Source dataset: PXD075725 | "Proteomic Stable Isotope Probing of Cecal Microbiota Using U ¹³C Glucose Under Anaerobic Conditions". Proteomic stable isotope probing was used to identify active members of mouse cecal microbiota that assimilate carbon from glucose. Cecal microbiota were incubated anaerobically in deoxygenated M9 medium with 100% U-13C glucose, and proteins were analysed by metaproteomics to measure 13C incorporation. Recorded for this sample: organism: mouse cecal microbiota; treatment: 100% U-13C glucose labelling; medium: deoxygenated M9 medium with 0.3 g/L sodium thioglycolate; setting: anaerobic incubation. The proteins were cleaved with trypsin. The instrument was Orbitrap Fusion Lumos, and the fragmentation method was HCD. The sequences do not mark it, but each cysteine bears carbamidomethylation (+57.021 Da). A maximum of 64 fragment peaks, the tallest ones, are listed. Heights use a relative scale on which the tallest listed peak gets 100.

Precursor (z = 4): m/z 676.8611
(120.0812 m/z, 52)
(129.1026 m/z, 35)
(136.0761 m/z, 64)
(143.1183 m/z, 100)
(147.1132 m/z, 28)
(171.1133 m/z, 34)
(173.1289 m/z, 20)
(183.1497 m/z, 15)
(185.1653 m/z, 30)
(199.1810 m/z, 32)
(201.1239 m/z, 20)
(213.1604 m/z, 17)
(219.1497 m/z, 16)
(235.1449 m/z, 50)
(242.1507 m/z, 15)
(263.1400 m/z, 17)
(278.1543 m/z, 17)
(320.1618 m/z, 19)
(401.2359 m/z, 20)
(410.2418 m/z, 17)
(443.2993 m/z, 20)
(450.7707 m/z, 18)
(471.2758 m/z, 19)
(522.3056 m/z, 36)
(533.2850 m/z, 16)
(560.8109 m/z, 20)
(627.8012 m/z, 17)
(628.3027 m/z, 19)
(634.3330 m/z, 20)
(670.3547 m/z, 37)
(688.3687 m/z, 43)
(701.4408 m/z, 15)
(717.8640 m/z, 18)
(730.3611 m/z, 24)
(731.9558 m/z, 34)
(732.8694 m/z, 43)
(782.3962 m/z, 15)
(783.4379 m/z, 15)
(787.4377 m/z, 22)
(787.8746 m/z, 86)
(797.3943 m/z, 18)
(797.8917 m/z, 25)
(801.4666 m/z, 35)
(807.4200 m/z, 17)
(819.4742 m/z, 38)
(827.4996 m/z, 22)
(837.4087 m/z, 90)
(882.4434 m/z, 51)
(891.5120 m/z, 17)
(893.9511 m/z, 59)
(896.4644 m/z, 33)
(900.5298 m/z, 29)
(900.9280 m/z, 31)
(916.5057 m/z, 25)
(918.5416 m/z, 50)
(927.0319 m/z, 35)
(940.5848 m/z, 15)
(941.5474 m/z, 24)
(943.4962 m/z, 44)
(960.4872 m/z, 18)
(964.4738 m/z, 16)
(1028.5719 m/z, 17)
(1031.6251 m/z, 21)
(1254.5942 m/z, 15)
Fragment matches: y1+ +K (147.11); y2+ +M (278.15); y6+ (701.44); y13++ (730.36); y14++ +D (787.87); y15++ +V (837.41); y16++ +L (893.95); b2+ +VT (201.12); b5+ +LHA (522.31); b8+ +PVT (819.47); b8++ (410.24); b9+ +V (918.54); b10+ +L (1031.63); y1-H2O+ (129.10); b8-H2O+ (801.47); b8-H2O++ (401.24); b9-H2O+ (900.53); b9-H2O++ (450.77); a2+ (173.13)
Peptide candidates:
1. VTLHAPVTVLVDDVDEEGNPVKVMK | 90%
Modified residues: none; Molecular formula: C119H198N30O39S; Calculated monoisotopic mass: 2703.4153 Da; Precursor error: -0.0 ppm; Backbone bonds with an ion: 10 of 24; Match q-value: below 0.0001; Neutral mass: 2703.415 Da